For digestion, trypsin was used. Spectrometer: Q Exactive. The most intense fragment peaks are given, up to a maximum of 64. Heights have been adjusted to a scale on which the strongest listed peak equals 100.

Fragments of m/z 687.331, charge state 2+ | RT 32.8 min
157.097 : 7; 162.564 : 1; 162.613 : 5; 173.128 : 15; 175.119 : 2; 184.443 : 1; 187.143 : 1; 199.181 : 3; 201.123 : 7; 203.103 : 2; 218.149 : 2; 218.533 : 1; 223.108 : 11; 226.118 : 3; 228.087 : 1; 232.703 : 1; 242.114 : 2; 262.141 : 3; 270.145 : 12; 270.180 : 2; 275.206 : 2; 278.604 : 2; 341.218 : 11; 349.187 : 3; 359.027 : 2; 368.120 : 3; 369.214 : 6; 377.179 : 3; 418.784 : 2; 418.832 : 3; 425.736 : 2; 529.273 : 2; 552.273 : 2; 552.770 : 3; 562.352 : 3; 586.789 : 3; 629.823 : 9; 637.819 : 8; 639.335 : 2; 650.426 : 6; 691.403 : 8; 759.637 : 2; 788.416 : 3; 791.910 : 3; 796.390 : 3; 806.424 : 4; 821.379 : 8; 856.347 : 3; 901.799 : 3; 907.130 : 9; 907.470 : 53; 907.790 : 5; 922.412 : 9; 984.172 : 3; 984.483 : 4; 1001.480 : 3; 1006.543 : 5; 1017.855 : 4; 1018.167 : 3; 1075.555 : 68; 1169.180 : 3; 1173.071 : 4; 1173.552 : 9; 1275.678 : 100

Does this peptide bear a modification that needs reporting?
Yes. Mods: phosphorylation on S3.

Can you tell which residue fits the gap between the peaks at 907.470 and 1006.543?
The distance between the peaks is 99.073, which fits the residue mass of valine (V), 99.068.

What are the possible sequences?
- SIS(+79.97)VTDESSLKK: 0.98

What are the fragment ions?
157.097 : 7 ?; 162.564 : 1 ?; 162.613 : 5 ?; 173.128 : 15 a2; 175.119 : 2 ?; 184.443 : 1 ?; 187.143 : 1 ?; 199.181 : 3 ?; 201.123 : 7 b2; 203.103 : 2 ?; 218.149 : 2 ?; 218.533 : 1 ?; 223.108 : 11 ?; 226.118 : 3 ?; 228.087 : 1 ?; 232.703 : 1 ?; 242.114 : 2 ?; 262.141 : 3 ?; 270.145 : 12 b3-H3PO4; 270.180 : 2 ?; 275.206 : 2 y2; 278.604 : 2 ?; 341.218 : 11 ?; 349.187 : 3 ?; 359.027 : 2 ?; 368.120 : 3 b3; 369.214 : 6 b4-H3PO4; 377.179 : 3 ?; 418.784 : 2 ?; 418.832 : 3 ?; 425.736 : 2 ?; 529.273 : 2 ?; 552.273 : 2 ?; 552.770 : 3 ?; 562.352 : 3 y5; 586.789 : 3 ?; 629.823 : 9 ?; 637.819 : 8 ?; 639.335 : 2 ?; 650.426 : 6 ?; 691.403 : 8 y6; 759.637 : 2 ?; 788.416 : 3 y7-H2O; 791.910 : 3 ?; 796.390 : 3 ?; 806.424 : 4 y7; 821.379 : 8 ?; 856.347 : 3 ?; 901.799 : 3 ?; 907.130 : 9 ?; 907.470 : 53 y8; 907.790 : 5 ?; 922.412 : 9 ?; 984.172 : 3 ?; 984.483 : 4 ?; 1001.480 : 3 b10-H3PO4; 1006.543 : 5 y9; 1017.855 : 4 ?; 1018.167 : 3 ?; 1075.555 : 68 y10-H3PO4; 1169.180 : 3 ?; 1173.071 : 4 ?; 1173.552 : 9 ?; 1275.678 : 100 ?

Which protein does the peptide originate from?
Cytoplasmic phosphatidylinositol transfer protein 1-like isoform X1 (LOC113059933, A0A6P6LIJ4, Carassius auratus), residues 268 to 279; the same sequence is also encoded elsewhere (other genes: 1).